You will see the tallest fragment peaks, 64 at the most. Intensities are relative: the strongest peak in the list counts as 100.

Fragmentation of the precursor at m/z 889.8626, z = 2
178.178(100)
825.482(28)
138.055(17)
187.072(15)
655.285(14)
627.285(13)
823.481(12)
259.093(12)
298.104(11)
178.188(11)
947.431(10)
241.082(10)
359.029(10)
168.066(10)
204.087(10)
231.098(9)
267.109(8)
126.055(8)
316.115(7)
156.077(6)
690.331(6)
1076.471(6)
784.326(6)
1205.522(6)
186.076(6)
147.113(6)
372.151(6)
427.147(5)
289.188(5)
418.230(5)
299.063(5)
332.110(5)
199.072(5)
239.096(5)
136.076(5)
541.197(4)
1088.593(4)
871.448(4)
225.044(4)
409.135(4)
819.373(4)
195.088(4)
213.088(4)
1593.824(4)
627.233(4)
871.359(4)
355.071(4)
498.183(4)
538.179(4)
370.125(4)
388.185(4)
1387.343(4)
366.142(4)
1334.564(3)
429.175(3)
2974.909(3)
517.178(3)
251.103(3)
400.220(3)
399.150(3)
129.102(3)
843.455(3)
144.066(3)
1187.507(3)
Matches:
1. EEGEEEEGAEEE[Methyl]EAAK (prob. 45%)
2. EEGEEEEGAEE[Methyl]EEAAK (prob. 45%)
The site of the modification is ambiguous.
Protein: Neurofilament light polypeptide (Nefl, P08551) | Neutral mass: 1777.711 Da
Fragment matches, taking the likeliest candidate: {"b2": 259.093, "b3-H2O": 298.104, "y9": 947.431, "b2-H2O": 241.082, "a2": 231.098, "b3": 316.115, "y6": 690.331, "y10": 1076.471, "y11": 1205.522, "y1": 147.113, "b4-H2O": 427.147, "y3": 289.188, "y4": 418.230, "y7": 819.373, "y12": 1334.564, "int EEEE": 517.178, "y4-H2O": 400.220, "y1-H2O": 129.102, "y11-H2O": 1187.507}

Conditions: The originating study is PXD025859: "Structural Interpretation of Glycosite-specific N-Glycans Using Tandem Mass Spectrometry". Sample conditions: organism: Mus musculus; material: brain; treatment: fucosidase. The proteins had been digested by trypsin. Spectra were recorded on Orbitrap Fusion Lumos using HCD fragmentation.